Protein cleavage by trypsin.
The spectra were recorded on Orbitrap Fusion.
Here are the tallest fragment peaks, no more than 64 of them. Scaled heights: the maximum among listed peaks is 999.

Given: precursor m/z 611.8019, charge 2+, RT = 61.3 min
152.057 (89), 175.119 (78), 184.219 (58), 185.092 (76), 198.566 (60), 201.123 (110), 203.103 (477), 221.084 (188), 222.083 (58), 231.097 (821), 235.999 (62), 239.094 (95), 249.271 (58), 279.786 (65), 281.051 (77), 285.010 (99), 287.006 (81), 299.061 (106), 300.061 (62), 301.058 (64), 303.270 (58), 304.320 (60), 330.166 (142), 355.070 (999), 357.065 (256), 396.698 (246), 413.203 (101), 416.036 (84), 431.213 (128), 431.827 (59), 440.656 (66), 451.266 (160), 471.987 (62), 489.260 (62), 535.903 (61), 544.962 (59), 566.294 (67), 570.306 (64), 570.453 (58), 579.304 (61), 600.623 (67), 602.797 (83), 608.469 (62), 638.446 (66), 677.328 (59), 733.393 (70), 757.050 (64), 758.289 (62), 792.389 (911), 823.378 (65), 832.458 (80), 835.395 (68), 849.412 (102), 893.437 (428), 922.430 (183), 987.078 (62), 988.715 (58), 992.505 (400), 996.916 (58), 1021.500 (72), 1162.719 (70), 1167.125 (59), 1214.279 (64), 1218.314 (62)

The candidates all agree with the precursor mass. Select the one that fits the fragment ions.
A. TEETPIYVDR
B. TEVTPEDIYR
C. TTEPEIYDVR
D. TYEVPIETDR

The answer is B. b and y ions matched to peaks: 3 for A, 10 for B, 2 for C and 1 for D.

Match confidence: 0.99
Peak assignments: y1 = 175.119; int VT = 201.123; a2 = 203.103; b2 = 231.097; b3 = 330.166; y6++ = 396.698; b4-H2O = 413.203; b4 = 431.213; y3 = 451.266; y4 = 566.294; precursor-H2O++ = 602.797; y5-H2O = 677.328; y6 = 792.389; y7 = 893.437; y8 = 992.505